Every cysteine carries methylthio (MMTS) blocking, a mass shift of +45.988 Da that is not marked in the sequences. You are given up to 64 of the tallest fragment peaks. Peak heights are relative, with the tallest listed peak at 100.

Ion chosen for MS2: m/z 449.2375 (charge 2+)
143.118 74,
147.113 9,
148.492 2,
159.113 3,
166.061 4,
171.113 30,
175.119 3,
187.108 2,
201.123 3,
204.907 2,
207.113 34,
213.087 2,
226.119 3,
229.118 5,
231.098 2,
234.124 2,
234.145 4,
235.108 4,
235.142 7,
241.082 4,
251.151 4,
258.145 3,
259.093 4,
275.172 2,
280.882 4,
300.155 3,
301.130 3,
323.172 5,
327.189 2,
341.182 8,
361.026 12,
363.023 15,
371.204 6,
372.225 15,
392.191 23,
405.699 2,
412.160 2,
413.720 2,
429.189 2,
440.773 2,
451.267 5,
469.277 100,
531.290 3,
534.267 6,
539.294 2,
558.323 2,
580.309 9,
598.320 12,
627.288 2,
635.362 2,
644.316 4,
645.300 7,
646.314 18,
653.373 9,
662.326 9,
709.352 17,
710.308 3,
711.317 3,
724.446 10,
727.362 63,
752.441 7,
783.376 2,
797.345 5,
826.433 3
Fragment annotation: 147.113 y1, 275.172 y2, 372.225 y3, 469.277 y4, 235.142 y4++, 598.320 y5, 727.362 y6, 826.433 y7, 413.720 y7++, 171.113 b2, 300.155 b3, 258.145 y2-NH3, 451.267 y4-H2O, 580.309 y5-H2O, 709.352 y6-H2O, 143.118 a2, 201.123 internal-VE-CO, 226.119 internal-PQ, 229.118 internal-VE, 231.098 internal-EE-CO, 241.082 internal-EE-H2O, 259.093 internal-EE, 323.172 internal-PPQ
Likeliest peptide: AVEEPPQK
Match confidence: near certain
Competing matches: n/a
Calculated mass: 896.4603 Da
Precursor neutral mass: 896.460 Da
Residues whose order the peaks leave open: none

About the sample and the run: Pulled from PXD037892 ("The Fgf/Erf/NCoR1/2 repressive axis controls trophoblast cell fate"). The sample was sourced from Mus musculus. Sample conditions: strain: TSGFP trophoblast stem cell line; material: trophoblast stem cells; genotype: Tbl1x-3xFlag overexpression; treatment: PD0325901; dose: 3 µM; extract: anti-FLAG co-immunoprecipitation of nuclear extract, on-bead digest; method: Orbitrap Fusion Lumos. Enzyme used for proteolysis: trypsin. Fragmentation = HCD.